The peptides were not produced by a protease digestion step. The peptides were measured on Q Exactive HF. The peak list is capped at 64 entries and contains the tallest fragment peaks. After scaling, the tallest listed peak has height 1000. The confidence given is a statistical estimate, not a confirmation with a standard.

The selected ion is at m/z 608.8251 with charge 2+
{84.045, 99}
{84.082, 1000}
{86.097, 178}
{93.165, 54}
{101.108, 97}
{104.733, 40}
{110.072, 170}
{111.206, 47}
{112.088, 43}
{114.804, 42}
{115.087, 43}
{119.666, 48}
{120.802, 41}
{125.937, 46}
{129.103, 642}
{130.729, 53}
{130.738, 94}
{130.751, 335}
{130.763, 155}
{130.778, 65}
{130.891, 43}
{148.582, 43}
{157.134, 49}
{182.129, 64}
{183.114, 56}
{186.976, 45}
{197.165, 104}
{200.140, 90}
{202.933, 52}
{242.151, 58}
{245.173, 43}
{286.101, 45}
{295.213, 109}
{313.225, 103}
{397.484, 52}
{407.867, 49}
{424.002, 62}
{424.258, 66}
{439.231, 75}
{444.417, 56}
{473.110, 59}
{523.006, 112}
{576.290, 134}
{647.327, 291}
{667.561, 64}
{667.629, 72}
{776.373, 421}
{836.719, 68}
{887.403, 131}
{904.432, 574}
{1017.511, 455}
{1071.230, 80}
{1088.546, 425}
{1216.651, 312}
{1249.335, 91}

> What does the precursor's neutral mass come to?
Using (m/z − 1.00728) × 2, the mass is 1215.636 Da.

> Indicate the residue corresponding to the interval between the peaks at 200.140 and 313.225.
For a gap of 113.085, the match is leucine or isoleucine (L/I), with residue mass 113.084.

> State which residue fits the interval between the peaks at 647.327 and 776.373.
The observed gap, 129.046, agrees with the residue mass of glutamate (E), 129.043.

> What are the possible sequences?
KALQEAHRTY
Confidence: firm

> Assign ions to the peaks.
84.045: E-H2O immonium; 84.082: K-NH3 immonium; 86.097: L/I immonium; 101.108: a1+; 110.072: H immonium; 112.088: R-NH3 immonium; 182.129: b2-H2O+; 183.114: b2-NH3+; 200.140: b2+; 242.151: LQ internal; 295.213: b3-H2O+; 313.225: b3+; 424.258: b4-NH3+; 439.231: y3+; 576.290: y4+; 647.327: y5+; 776.373: y6+; 887.403: y7-NH3+; 904.432: y7+; 1017.511: y8+; 1088.546: y9+; 1216.651: parent+